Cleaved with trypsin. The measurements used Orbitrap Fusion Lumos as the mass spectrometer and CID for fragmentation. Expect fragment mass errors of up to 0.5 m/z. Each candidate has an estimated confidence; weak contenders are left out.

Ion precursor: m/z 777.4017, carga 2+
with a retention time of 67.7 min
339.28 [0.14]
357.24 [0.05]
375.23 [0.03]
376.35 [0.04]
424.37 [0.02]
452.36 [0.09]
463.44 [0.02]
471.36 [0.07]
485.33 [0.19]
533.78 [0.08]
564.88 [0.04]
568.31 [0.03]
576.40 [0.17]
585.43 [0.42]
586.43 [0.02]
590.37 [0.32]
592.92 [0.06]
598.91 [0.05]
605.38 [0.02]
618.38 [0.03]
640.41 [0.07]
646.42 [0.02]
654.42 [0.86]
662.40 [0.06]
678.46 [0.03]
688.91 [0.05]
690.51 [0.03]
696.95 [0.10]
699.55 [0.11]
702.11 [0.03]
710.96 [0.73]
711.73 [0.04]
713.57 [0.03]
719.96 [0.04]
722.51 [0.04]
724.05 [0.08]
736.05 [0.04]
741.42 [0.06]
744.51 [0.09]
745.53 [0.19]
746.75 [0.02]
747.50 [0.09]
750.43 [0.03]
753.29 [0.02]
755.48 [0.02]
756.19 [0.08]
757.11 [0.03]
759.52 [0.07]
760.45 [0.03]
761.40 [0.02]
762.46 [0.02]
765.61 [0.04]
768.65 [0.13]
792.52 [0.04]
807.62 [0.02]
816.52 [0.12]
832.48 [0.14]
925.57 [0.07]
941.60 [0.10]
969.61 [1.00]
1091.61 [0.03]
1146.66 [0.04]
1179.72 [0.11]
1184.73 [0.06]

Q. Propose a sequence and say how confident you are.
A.
1. (+229.16)-AGC(+57.02)SGLGHPIQLD	near certain

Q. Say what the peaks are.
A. 357.24 is y3-18; 375.23 is y3; 471.36 is y4-17; 485.33 is b8(2+); 568.31 is y5-17; 585.43 is y5; 586.43 is y5 isotope; 590.37 is b10(2+); 598.91 is y11(2+); 605.38 is b4; 654.42 is b11(2+); 662.40 is b5; 710.96 is b12(2+); 722.51 is y6; 747.50 is a6; 762.46 is y7-17; 768.65 is prec-18(2+); 832.48 is b7; 941.60 is a8; 969.61 is b8; 1179.72 is b10

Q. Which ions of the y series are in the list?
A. y3, y5, y6 and y11.

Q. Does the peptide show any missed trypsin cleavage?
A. None.

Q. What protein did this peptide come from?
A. 2'-5'-oligoadenylate synthase 3 (OAS3, Q9Y6K5), residues 348 to 360.

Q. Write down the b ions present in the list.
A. b4, b5, b7, b8, b10, b11 and b12.